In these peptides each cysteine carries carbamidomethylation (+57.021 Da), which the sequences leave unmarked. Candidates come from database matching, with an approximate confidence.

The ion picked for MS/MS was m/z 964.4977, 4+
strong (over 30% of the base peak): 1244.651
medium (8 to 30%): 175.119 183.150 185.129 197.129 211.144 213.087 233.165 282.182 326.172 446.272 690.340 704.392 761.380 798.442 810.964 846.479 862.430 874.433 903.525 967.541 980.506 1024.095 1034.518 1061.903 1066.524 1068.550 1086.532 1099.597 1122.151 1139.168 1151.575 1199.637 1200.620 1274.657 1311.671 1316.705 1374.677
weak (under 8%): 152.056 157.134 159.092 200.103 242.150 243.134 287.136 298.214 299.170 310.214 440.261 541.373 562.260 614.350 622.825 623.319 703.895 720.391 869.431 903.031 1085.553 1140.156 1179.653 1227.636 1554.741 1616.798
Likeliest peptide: SDIGKIEMPDISGLSAQLGDLSAQLAPLATTAEDLSAR
Conf.: very likely
Elemental formula: C164H276N44O60S
Backbone bonds with an ion: 10 of 37
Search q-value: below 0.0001
Protein's organism: Ruegeria pomeroyi
Measured neutral mass: 3853.962 Da
What each peak is:
175.119 y1
282.182 internal-LAP
287.136 internal-SAQ
299.170 b6-NH3^2
326.172 internal-PDI
446.272 y4
614.350 b6
622.825 y12^2
690.340 y6
761.380 y7
862.430 y8
874.433 b8
1034.518 y10
1086.532 b10
1227.636 y12-NH3
1244.651 y12

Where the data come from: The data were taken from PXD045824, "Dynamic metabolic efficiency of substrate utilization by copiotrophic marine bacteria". The study's record names Alteromonas macleodii and Ruegeria pomeroyi DSS-3. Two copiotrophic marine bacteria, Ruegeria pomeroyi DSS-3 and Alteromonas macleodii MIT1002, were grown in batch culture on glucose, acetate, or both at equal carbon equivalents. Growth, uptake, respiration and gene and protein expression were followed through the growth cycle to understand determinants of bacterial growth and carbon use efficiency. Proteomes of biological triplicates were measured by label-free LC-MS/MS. The digest was prepared with trypsin. These spectra were measured on Orbitrap Fusion.